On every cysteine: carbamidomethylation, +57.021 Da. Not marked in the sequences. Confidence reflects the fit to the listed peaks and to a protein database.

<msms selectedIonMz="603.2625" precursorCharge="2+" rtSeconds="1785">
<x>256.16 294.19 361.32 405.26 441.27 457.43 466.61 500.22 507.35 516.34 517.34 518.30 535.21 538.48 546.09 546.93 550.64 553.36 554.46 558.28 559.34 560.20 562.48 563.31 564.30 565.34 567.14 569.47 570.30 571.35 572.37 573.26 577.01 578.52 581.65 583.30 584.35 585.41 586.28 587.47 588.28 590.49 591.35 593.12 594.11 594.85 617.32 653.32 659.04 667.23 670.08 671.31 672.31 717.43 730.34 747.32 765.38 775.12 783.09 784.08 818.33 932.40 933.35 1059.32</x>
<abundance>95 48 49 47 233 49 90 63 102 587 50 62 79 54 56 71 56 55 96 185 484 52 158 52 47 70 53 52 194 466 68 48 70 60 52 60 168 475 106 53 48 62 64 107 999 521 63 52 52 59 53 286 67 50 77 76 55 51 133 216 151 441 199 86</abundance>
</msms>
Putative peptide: SSVNM[+15.9949]TEFM[+15.9949]K
Conf.: confident
Mods: oxidation on M5 and oxidation on M9; Chemical formula: C49H80N12O19S2; Intensity explained: 42%; Bond coverage: 8 of 9; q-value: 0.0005
Fragment ions:
256.16	b3-H2O
294.19	y2
441.27	y3
466.61	y7^2+
516.34	y8^2+
535.21	b5
570.30	y4
594.11	parent-H2O^2+
653.32	y5-H2O
671.31	y5
672.31	y5 isotope
747.32	b7-H2O
765.38	b7
818.33	y6
932.40	y7
933.35	y7 isotope
1059.32	b9

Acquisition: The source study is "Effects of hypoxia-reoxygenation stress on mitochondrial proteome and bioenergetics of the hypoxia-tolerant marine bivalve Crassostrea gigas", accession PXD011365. Species sampled: Magallana gigas. enzyme=trypsin. Fragmented using CID. The fragment scans are low resolution (about ±0.5 m/z).